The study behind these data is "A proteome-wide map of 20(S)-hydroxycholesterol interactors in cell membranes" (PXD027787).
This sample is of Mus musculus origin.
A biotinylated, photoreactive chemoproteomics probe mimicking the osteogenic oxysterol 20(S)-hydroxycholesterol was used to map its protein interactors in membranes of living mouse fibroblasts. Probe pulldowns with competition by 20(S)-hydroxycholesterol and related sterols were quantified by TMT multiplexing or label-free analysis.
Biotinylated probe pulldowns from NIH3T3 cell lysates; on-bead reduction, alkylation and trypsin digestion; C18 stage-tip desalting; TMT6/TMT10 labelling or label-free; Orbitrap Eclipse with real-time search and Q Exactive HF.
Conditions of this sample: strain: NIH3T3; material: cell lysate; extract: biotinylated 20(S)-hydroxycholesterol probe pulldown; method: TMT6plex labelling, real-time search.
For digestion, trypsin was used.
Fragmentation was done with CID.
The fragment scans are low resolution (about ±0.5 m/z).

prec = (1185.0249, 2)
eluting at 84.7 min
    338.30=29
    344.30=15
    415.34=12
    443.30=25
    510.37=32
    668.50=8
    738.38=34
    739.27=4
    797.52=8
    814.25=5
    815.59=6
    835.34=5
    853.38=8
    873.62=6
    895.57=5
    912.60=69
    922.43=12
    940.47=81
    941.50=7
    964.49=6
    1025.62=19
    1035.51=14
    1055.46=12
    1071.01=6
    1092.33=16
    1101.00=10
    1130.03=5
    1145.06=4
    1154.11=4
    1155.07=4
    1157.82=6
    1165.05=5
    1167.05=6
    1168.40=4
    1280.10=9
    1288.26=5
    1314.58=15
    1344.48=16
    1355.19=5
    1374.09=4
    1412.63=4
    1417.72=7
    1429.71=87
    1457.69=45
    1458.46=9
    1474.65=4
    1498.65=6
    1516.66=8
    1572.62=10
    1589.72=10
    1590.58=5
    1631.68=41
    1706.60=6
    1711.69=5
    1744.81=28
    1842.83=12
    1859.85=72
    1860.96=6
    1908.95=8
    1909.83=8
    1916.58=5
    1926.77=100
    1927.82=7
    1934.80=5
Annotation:
* 1926.77 = y16+
* 1429.71 = b10+
* 940.47 = y8+
* 1859.85 = b14+
* 912.60 = b6+
* 1457.69 = y12+
* 1631.68 = b12+
* 738.38 = y6+
* 510.37 = y4+
* 338.30 = y2+
* 1744.81 = b13+
* 443.30 = b2+
* 1025.62 = b7+
* 1344.48 = y11+
* 1314.58 = b9+
* 344.30 = b1+
* 415.34 = a2+
* 1842.83 = b14-NH3+
* 922.43 = y8-H2O+
* 1055.46 = y9+
* 1572.62 = y13+
* 797.52 = b5+
* 853.38 = y7+
* 668.50 = b4+
* 1516.66 = b11+
* 1927.82 = y16+ isotope
* 941.50 = y8+ isotope
* 1860.96 = b14+ isotope
* 1498.65 = b11-H2O+
* 835.34 = y7-H2O+
* 895.57 = b6-NH3+
* 739.27 = y6+ isotope
* 1412.63 = b10-NH3+
Peptide: [+229.1629]-NVPQEDIC[+57.0215]EDSDIDGDYR (confidence 99%)
Calculated monoisotopic mass: 2368.0328 Da
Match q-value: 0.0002
Protein match: Importin subunit alpha-3 (Kpna4, O35343)
Species: Mus musculus
Neutral mass: 2368.035 Da
Order not shown by the fragments: P3-Q4, C8-E9, G15-D16, Y17-R18